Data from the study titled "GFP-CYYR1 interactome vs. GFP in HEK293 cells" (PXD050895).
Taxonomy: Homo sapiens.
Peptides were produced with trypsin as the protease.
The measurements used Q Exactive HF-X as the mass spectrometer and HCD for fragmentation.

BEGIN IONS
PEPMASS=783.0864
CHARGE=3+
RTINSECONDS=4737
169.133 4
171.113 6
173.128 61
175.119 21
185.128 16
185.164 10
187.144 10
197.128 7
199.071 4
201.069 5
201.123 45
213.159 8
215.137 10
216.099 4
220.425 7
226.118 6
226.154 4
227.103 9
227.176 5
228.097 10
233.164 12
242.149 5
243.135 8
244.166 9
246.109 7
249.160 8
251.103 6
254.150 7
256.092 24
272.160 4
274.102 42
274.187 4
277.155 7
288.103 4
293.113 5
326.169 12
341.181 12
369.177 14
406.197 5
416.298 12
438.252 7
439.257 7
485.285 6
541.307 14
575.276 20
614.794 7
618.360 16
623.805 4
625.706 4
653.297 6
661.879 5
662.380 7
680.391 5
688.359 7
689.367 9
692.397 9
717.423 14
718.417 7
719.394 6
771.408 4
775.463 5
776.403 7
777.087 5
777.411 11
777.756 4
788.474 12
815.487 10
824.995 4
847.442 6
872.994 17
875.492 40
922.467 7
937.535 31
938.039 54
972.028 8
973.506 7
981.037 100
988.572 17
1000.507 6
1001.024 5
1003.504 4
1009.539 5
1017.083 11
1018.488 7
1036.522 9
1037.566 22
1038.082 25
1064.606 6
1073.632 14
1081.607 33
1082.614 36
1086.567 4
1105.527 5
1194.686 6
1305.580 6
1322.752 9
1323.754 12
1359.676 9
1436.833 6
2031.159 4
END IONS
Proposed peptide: DGTISEDTIRASLISAVSDKLR (99%)
Mass error: -0.7 ppm
Backbone bonds with an ion: 13 of 21
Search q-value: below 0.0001
Protein: Tumor susceptibility gene 101 protein (TSG101, Q99816)
Residues: 218-239
Protein's organism: Homo sapiens
Measured neutral mass: 2346.237 Da
Residues the ladder does not order: D1-T3, T8-S12, S18-D19, K20-L21
Peak identities: 175.119: y1, 246.109: a3, 254.150: internal-GTI-H2O, 256.092: b3-H2O, 272.160: internal-GTI, 274.102: b3, 369.177: b4-H2O, 416.298: y3, 438.252: y8++, 614.794: b12-H2O++, 618.360: y5, 623.805: b12++, 717.423: y6, 771.408: b15-H2O++, 777.087: p-H2O+++, 777.411: p-NH3+++, 788.474: y7, 815.487: y15++, 872.994: y16++, 875.492: y8, 937.535: y17++, 938.039: y17++ isotope, 972.028: y18-H2O++, 981.037: y18++, 988.572: y9, 1037.566: y19++, 1359.676: b13